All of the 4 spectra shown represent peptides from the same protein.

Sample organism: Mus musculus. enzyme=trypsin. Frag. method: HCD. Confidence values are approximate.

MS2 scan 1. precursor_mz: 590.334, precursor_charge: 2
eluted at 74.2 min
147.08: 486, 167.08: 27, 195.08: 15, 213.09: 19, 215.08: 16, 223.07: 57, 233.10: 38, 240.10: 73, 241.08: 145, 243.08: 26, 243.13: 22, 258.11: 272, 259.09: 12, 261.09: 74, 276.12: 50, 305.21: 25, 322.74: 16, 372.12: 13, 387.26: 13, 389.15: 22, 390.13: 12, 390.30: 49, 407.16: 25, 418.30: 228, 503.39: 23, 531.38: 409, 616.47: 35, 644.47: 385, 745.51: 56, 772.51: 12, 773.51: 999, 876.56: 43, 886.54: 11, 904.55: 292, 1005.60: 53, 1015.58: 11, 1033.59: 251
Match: (tmtpro)-LLIEMEQ [very high, 99%]
Assigned peaks: y1 (147.08), y2 (276.12), y3 (407.16), b1 (418.30), b2 (531.38), b3 (644.47), b4 (773.51), b5 (904.55), b6 (1033.59), y2-H2O (258.11), y2-NH3 (259.09), y3-H2O (389.15), y3-NH3 (390.13), b5-H2O (886.54), b6-H2O (1015.58), a1 (390.30), a2 (503.39), a3 (616.47), a4 (745.51), a5 (876.56), a6 (1005.60), int. EM-CO (233.10), int. EM-H2O (243.08), int. IE (243.13), int. EM (261.09), intact tag (305.21)

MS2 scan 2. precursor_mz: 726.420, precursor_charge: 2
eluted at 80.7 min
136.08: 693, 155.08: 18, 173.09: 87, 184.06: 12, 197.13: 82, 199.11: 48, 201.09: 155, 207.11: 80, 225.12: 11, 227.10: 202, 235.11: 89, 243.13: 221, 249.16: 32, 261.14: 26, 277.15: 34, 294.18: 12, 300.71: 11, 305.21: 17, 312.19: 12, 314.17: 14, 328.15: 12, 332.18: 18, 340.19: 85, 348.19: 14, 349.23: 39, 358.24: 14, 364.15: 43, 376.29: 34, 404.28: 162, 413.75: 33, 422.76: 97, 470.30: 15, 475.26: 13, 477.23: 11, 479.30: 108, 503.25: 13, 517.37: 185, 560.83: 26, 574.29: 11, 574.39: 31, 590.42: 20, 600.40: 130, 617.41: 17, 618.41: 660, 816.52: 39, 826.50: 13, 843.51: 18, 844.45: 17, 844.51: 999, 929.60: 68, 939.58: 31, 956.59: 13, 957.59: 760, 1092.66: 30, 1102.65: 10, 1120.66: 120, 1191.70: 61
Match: (tmtpro)-VLTPELYAEL [very high, 99%]
Assigned peaks: y2 (261.14), y3 (332.18), b1 (404.28), b2 (517.37), b3 (618.41), b5 (844.51), b6 (957.59), b7 (1120.66), b8 (1191.70), y2-H2O (243.13), y3-H2O (314.17), y4-H2O (477.23), b3-H2O (600.40), b5-H2O (826.50), b6-H2O (939.58), b7-H2O (1102.65), a1 (376.29), a3 (590.42), a5 (816.52), a6 (929.60), a7 (1092.66), int. AE-CO (173.09), int. TP (199.11), int. AE (201.09), int. YA-CO (207.11), int. PE (227.10), int. YA (235.11), int. LY-CO (249.16), int. LY (277.15), int. LTP-H2O (294.18), int. LTP (312.19), int. TPE (328.15), int. PEL (340.19), int. LYA (348.19), int. YAE (364.15), int. PELY (503.25), int. PELYA (574.29), immonium Y (136.08), intact tag (305.21)

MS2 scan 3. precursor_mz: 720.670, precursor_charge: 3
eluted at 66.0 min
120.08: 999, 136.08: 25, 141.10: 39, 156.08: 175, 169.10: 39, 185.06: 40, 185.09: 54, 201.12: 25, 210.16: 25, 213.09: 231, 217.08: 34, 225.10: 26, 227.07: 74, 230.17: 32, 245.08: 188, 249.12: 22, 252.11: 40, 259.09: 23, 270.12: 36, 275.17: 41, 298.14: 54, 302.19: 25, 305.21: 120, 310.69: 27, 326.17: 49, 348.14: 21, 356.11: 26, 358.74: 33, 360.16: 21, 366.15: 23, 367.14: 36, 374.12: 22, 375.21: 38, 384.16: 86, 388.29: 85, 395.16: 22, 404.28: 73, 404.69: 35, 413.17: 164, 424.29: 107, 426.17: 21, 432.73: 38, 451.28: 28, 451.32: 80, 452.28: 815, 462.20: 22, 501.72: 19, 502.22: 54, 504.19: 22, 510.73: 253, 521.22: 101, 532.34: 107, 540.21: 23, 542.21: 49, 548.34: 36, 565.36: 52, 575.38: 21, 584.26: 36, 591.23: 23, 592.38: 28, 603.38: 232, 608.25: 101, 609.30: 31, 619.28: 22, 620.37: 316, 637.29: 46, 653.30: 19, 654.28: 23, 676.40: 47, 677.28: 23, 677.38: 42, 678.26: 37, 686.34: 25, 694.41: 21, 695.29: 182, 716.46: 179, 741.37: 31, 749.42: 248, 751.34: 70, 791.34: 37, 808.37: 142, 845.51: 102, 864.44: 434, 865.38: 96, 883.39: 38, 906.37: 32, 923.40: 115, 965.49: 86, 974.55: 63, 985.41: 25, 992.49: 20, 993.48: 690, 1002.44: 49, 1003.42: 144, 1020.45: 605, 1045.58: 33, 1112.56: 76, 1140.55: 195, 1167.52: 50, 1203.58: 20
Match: (tmtpro)-FPAEDEFPDLSSHNNH [very high, 99%]
Assigned peaks: y1 (156.08), y2 (270.12), y3 (384.16), y4 (521.22), y5 (608.25), y6 (695.29), y6(2+) (348.14), y7 (808.37), y7(2+) (404.69), y8 (923.40), y8(2+) (462.20), y9 (1020.45), y9(2+) (510.73), y10 (1167.52), y10(2+) (584.26), b1 (452.28), b3 (620.37), b4 (749.42), b5 (864.44), b6 (993.48), b7 (1140.55), y2-H2O (252.11), y3-H2O (366.15), y3-NH3 (367.14), y4-NH3 (504.19), y5-NH3 (591.23), y6-H2O (677.28), y6-NH3 (678.26), y7-NH3 (791.34), y8-NH3 (906.37), y9-H2O (1002.44), y9-NH3 (1003.42), y9-H2O(2+) (501.72), y9-NH3(2+) (502.22), a1 (424.29), a3 (592.38), a6 (965.49), a7 (1112.56), int. PA-CO (141.10), int. PA (169.10), int. PD-CO (185.09), int. LS (201.12), int. PD (213.09), int. ED-CO (217.08), int. SH (225.10), int. ED-H2O (227.07), int. ED (245.08), int. PAE (298.14), int. PDL (326.17), int. EDE-H2O (356.11), int. FPD (360.16), int. EDE (374.12), int. PAED (413.17), int. SSHN (426.17), int. PAEDE (542.21), int. PDLSSH (637.29), immonium F (120.08), intact tag (305.21)

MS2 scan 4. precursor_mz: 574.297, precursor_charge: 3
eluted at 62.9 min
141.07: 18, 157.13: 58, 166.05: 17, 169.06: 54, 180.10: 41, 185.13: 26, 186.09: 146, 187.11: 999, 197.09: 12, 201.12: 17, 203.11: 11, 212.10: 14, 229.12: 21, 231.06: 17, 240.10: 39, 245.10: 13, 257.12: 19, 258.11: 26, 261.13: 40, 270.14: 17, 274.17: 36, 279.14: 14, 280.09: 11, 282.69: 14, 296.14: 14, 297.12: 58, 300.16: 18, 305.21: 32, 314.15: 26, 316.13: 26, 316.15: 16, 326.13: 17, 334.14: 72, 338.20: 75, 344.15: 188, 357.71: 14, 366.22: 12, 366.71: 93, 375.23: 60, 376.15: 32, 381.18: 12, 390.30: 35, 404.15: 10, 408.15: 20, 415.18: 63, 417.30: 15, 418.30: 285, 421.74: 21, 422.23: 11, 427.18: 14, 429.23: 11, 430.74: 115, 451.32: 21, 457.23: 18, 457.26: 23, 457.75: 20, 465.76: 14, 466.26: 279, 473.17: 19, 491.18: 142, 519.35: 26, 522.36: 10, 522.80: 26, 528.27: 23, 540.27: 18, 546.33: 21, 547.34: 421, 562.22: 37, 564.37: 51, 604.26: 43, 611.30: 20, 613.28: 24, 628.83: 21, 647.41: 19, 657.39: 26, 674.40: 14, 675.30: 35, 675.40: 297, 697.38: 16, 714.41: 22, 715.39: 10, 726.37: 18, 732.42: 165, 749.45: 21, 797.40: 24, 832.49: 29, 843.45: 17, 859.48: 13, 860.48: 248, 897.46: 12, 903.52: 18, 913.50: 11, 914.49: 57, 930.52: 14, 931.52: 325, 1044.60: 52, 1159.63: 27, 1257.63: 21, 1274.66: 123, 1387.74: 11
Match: (tmtpro)-LEQGQAIDDLM(ox)PA [very high, 99%]
Assigned peaks: y2 (187.11), y3 (334.14), b1 (418.30), b2 (547.34), b3 (675.40), b4 (732.42), b5 (860.48), b6 (931.52), b7 (1044.60), b8 (1159.63), b9 (1274.66), b10 (1387.74), y3-CH4SO (270.14), y3-H2O (316.13), y6-CH4SO (613.28), y7-CH4SO (726.37), y8-CH4SO (797.40), b3-H2O (657.39), b4-H2O (714.41), b4-NH3 (715.39), b5-NH3 (843.45), b6-H2O (913.50), b6-NH3 (914.49), b9-NH3 (1257.63), a1 (390.30), a2 (519.35), a3 (647.41), a5 (832.49), a6 (903.52), int. AI-CO (157.13), int. AI (185.13), int. QG (186.09), int. ID-CO (201.12), int. ID (229.12), int. DD (231.06), int. EQ-H2O (240.10), int. M(ox)P (245.10), int. GQA (257.12), int. EQ (258.11), int. LM(ox) (261.13), int. AID (300.16), int. QGQ (314.15), int. IDD (344.15), int. DLM(ox) (376.15), int. AIDD (415.18), int. IDDL (457.23), int. DDLM(ox) (491.18), intact tag (305.21)

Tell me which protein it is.
Creatine kinase B-type (Ckb, Q04447).

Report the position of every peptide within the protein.
FPAEDEFPDLSSHNNH (14-29), VLTPELYAEL (33-42), LLIEMEQ (359-365), LEQGQAIDDLMPA (367-379).

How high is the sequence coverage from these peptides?
The covered part amounts to 46 of 381 residues (12%).